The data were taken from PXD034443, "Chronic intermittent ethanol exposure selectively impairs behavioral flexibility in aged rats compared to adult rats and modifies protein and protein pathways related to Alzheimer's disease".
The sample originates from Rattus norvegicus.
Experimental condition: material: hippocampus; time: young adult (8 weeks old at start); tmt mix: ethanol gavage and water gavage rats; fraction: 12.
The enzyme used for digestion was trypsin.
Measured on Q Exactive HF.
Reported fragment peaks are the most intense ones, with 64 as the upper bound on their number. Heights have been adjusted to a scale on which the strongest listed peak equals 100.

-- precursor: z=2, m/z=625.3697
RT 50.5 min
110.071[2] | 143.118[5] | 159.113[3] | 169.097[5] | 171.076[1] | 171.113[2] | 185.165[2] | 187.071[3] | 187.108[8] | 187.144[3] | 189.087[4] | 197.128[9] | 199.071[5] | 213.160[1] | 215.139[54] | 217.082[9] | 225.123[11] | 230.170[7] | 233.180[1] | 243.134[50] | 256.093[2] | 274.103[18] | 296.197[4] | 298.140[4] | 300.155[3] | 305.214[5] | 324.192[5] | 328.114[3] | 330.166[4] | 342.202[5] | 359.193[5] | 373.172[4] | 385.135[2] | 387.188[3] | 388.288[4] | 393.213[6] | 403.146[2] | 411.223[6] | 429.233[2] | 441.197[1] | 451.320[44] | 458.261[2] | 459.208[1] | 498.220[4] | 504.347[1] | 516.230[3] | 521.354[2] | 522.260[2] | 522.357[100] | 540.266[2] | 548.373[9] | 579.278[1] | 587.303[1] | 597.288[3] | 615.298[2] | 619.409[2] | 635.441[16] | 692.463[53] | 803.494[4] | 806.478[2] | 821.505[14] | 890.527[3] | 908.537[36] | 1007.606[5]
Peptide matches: {"ELVSEGIAK(tmtpro)": 0.99}
Elemental formula: C49[13C]7H97N11[15N]2O18; Precursor error: -0.1 ppm; Intensity explained: 85%; Backbone bonds with an ion: 7 of 8; Taxon: Rattus norvegicus; Observed mass: 1248.725 Da; Stretches of unproven order: E1-L2
Ions assigned:
522.357 → y2
215.139 → a2
692.463 → y4
243.134 → b2
451.320 → y1
908.537 → y6
274.103 → internal-SEG
635.441 → y3
821.505 → y5
225.123 → b2-H2O
217.082 → internal-SE
187.108 → internal-VS
411.223 → b4-H2O
169.097 → internal-VS-H2O
324.192 → b3-H2O
199.071 → internal-SE-H2O
305.214 → intact tag
342.202 → b3
1007.606 → y7
143.118 → internal-GI-CO
803.494 → y5-H2O
189.087 → internal-SE-CO
373.172 → internal-VSEG
300.155 → internal-EGI
890.527 → y6-H2O
387.188 → internal-SEGI
159.113 → internal-VS-CO
187.071 → internal-EG
597.288 → b6-H2O
256.093 → internal-SEG-H2O
429.233 → b4
171.113 → internal-GI
615.298 → b6
185.165 → internal-LV-CO
540.266 → b5-H2O
213.160 → internal-LV
504.347 → y2-H2O
587.303 → a6